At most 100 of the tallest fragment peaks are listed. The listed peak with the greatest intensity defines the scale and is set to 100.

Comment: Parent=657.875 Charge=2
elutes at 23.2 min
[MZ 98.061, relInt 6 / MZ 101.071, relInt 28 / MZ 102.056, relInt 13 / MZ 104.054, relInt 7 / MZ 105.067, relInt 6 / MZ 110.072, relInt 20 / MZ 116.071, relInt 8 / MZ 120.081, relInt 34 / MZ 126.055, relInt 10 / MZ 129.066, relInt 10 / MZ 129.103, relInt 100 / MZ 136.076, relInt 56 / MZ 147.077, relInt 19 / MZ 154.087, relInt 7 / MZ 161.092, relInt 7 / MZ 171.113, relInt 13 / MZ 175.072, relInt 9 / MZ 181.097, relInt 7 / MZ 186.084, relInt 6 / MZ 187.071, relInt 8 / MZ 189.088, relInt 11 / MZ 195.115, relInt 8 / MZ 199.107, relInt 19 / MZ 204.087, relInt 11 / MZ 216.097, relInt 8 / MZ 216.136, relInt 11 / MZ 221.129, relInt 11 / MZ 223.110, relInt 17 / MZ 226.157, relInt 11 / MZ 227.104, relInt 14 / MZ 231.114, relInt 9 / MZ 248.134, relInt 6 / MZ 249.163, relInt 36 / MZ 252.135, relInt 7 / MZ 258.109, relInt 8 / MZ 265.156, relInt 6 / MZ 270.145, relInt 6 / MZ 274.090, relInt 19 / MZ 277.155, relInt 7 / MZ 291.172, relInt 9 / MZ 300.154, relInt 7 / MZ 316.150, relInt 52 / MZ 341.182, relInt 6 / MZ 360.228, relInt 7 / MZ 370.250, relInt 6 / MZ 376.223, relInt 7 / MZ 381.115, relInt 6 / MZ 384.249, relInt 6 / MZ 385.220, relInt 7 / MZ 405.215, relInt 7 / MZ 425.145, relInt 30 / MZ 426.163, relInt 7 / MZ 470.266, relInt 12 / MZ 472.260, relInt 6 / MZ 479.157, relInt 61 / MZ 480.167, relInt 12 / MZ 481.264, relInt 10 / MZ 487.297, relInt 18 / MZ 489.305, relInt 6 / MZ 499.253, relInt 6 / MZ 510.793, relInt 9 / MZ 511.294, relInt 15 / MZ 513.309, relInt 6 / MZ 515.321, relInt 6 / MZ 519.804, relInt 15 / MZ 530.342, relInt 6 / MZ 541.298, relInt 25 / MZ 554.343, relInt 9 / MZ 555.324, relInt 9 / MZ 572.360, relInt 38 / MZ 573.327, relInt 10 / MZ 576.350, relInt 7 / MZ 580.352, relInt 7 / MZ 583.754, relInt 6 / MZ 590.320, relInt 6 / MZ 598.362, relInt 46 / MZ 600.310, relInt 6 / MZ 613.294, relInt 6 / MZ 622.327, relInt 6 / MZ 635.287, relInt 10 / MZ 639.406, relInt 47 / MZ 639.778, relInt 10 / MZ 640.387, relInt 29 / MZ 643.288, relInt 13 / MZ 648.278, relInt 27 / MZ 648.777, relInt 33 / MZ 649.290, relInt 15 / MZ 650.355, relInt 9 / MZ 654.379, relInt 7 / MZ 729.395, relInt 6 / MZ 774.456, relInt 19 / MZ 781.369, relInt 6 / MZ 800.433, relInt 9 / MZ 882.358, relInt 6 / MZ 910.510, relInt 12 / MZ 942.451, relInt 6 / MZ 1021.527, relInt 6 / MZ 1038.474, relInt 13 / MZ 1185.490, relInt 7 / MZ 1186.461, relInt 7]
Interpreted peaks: [(316.150, "y3 +PEA"), (541.298, "y5 +PK"), (654.379, "y6 +I"), (910.510, "y9 +GAK"), (519.804, "y10++ +Q"), (576.350, "y11++ +L"), (277.155, "b2 +YL"), (405.215, "b3 +Q"), (774.456, "b7"), (510.793, "y10-H2O++"), (511.294, "y10-NH3++"), (249.163, "a2"), (101.071, "imm Q"), (102.056, "imm E"), (136.076, "imm Y")]
Proposed peptide: YLQGAKIPKPEA
Match probability: 99%
Matched intensity: 22%
Backbone bonds with an ion: 6 of 11
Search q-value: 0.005
Taxon: Homo sapiens
Measured neutral mass: 1313.735 Da
Order not shown by the fragments: G4-K6, P8-K9, P10-A12

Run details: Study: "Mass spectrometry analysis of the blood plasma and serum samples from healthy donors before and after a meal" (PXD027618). The sample is from Homo sapiens. Healthy donors gave serum before a meal and 3, 5, 7 and 9 h after a meal to follow how microbiota-derived (non-human) peptides in the bloodstream change over time after food intake. Serum peptidomes were searched against a combined human and human-microbiota protein database. The sample: material: blood serum; clinical group: healthy; extract: endogenous peptides (below 10 kDa ultrafiltrate, C18 desalted). Measurement was carried out with no protease digestion. Mass spectrometer used: Q Exactive HF.